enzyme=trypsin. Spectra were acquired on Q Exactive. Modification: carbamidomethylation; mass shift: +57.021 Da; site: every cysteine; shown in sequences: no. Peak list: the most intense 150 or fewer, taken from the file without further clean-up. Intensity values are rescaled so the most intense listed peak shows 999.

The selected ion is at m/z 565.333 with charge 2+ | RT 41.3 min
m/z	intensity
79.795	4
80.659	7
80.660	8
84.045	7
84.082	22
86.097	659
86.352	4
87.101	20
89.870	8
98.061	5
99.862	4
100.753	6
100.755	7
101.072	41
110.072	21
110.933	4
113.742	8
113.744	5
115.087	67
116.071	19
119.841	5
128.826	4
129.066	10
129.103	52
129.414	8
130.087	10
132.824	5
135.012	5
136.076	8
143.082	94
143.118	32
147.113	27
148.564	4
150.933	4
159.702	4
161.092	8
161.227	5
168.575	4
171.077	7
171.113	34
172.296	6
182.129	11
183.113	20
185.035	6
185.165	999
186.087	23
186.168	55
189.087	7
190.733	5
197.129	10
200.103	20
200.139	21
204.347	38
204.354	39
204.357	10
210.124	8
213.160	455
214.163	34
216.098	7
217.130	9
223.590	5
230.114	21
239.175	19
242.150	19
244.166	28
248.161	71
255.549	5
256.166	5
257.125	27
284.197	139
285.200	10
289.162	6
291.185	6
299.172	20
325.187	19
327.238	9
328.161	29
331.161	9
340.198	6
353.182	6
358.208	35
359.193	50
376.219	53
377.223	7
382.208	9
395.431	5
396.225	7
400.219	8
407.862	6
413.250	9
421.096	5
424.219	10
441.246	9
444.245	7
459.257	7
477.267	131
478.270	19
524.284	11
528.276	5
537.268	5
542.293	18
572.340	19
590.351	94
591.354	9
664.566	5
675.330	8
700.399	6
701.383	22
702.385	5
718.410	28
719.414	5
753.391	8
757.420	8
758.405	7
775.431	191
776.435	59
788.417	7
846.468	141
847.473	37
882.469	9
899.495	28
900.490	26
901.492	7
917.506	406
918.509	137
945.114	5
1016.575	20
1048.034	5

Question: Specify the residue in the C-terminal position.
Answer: Lysine (K)

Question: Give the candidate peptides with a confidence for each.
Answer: LVAAGQLTQTK (prob. 0.99)

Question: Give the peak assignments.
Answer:
a2 185.17
immonium L/I 86.10
b2 213.16
y9 917.51
y7 775.43
y8 846.47
b3 284.20
y9 13C 918.51
y4 477.27
internal-AA 143.08
y5 590.35
y2 248.16
internal-AA-CO 115.09
y7 13C 776.44
a2 13C 186.17
y3 376.22
y1-H2O 129.10
y3-NH3 359.19
immonium Q 101.07
y8 13C 847.47
y3-H2O 358.21
b2 13C 214.16
internal-VA 171.11
internal-VA-CO 143.12
internal-AAGQ 328.16
y6 718.41
y9-H2O 899.50
internal-AGQ 257.13
y1 147.11
internal-GQ 186.09
immonium K-NH3 84.08
y6-NH3 701.38
internal-TQ 230.11
internal-GQL 299.17
immonium L/I 13C 87.10
internal-AAG 200.10
y10 1016.58
y4 13C 478.27
y5-H2O 572.34
internal-QL 242.15
y1-NH3 130.09
b3 13C 285.20
internal-AG 129.07
internal-TQT 331.16
y5 13C 591.35
internal-GQLT 400.22
y7-H2O 757.42
y7-NH3 758.41
immonium Q-NH3 84.05
y3 13C 377.22
internal-LTQT 444.25
y9++ 459.26
y6-H2O 700.40
y6 13C 719.41
y6-NH3 13C 702.39

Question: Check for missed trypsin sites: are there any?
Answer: Zero.

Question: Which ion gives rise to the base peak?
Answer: At m/z 185.165: a2, corresponding to the first 2 residues (LV), charge 1+, minus CO.